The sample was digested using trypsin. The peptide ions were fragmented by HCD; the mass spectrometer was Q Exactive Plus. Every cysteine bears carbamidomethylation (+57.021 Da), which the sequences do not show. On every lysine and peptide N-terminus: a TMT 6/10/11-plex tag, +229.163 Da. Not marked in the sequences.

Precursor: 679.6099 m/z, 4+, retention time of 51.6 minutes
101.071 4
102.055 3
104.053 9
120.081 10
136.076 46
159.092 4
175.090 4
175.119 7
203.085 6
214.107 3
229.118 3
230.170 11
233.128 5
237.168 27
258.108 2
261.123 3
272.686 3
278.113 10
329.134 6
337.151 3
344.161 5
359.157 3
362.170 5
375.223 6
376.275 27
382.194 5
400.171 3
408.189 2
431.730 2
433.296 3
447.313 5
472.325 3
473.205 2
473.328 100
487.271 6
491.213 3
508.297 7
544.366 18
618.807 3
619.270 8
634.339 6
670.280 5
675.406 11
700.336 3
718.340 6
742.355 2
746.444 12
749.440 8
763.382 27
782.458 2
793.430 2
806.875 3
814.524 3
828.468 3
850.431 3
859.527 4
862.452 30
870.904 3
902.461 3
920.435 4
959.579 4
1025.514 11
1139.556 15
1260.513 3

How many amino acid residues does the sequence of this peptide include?
19 residues long.

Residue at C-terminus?
Lysine, written K.

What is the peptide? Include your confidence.
EQFEVYNPYTEQVIAMAPK
Match confidence: very high, 99%

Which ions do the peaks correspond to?
473.328 -> y2; 136.076 -> Imm-Y; 862.452 -> b5; 237.168 -> y2++; 763.382 -> b4; 376.275 -> y1; 544.366 -> y3; 1139.556 -> b7; 746.444 -> y5; 230.170 -> cleaved tag; 675.406 -> y4; 1025.514 -> b6; 120.081 -> Imm-F; 278.113 -> int YN; 104.053 -> Imm-M; 619.270 -> int PYTEQ; 487.271 -> b2; 718.340 -> int PYTEQV; 634.339 -> b3; 203.085 -> int AM; 344.161 -> int PYT-H2O; 233.128 -> int PY-CO; 362.170 -> int PYT; 859.527 -> y6; 101.071 -> Imm-Q; 175.090 -> int AM-CO; 359.157 -> int TEQ; 261.123 -> int PY; 102.055 -> Imm-E; 272.686 -> y3++; 491.213 -> int PYTE; 229.118 -> int EV; 258.108 -> int EQ

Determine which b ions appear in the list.
b2, b3, b4, b5, b6 and b7.

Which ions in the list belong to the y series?
y1, y2, y3, y4, y5 and y6.

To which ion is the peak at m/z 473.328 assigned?
m/z: 473.328 | Ion: y2 | Description: the last 2 residues (PK), charge 1+